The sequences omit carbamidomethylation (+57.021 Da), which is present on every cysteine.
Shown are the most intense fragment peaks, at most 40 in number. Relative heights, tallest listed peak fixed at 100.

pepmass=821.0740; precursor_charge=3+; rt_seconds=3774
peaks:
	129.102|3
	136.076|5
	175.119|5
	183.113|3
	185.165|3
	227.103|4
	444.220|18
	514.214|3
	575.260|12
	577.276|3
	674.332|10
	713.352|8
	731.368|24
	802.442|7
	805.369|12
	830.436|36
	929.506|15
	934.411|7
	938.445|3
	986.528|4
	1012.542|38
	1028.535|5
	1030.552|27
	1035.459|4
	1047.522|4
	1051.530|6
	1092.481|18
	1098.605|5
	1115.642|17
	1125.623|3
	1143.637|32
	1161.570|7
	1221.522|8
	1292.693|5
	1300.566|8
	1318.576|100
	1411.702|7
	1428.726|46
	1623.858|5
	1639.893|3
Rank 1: RTTDVTGVVTLPEGTEMVMPGDR 99%
PTMs: none | Molecular formula: C102H173N29O37S2 | Intensity explained: 78% | Measured neutral mass: 2460.200 Da | Cleavage: one end was not made by the enzyme | Residues whose order the peaks leave open: R1-G7, P20-D22
Peaks accounted for:
- 175.119: y1+
- 444.220: y4+
- 575.260: y5+
- 674.332: y6+
- 805.369: y7+
- 934.411: y8+
- 1035.459: y9+
- 1092.481: y10+
- 1221.522: y11+
- 1318.576: y12+
- 731.368: b7+
- 830.436: b8+
- 929.506: b9+
- 1030.552: b10+
- 1143.637: b11+
- 1300.566: y12-H2O+
- 713.352: b7-H2O+
- 1012.542: b10-H2O+
- 1125.623: b11-H2O+
- 802.442: a8+
- 1115.642: a11+
- 227.103: PE internal
- 514.214: PEGTE internal

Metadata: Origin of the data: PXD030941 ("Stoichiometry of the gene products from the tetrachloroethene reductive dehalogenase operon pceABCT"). Cleaved with trypsin. The experiment used Orbitrap Exploris 480 as its mass spectrometer.